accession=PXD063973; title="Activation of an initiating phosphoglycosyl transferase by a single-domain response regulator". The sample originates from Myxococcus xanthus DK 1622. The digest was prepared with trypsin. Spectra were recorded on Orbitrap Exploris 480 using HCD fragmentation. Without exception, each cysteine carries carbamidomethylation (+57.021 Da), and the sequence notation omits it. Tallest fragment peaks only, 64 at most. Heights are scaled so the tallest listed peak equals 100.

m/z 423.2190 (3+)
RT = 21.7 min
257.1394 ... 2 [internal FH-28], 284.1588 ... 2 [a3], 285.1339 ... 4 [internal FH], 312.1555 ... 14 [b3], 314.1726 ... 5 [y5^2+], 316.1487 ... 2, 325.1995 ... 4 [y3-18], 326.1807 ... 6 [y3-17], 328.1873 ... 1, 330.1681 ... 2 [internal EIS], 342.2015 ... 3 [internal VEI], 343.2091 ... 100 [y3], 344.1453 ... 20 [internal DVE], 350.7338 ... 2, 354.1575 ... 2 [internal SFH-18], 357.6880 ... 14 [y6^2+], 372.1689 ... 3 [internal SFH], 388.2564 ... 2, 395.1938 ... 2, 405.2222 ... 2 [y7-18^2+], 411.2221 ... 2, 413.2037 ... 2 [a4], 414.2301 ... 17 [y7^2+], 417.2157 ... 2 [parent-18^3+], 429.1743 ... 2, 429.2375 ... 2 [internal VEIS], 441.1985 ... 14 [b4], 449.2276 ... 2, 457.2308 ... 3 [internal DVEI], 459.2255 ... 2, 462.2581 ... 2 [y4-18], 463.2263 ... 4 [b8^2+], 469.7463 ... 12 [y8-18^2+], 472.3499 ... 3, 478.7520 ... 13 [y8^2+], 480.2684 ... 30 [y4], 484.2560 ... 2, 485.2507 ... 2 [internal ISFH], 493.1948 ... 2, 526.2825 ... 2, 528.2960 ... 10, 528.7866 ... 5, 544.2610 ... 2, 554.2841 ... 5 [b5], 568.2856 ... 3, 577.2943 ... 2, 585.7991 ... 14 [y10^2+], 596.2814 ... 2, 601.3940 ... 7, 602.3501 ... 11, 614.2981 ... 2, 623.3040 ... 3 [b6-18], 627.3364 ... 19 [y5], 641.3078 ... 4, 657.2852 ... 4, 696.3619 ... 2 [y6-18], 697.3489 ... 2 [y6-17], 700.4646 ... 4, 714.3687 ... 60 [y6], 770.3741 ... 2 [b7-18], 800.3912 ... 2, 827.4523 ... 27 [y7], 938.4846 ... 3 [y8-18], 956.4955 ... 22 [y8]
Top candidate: PDVEISFHPAR
Match confidence: 99%
Could also be: none
Formula: C57H86N16O17 | Mass error: -0.4 ppm | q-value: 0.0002 | Source protein: Aconitate hydratase (acnA, Q1DCK3) | Peptide ends: one end was not made by the enzyme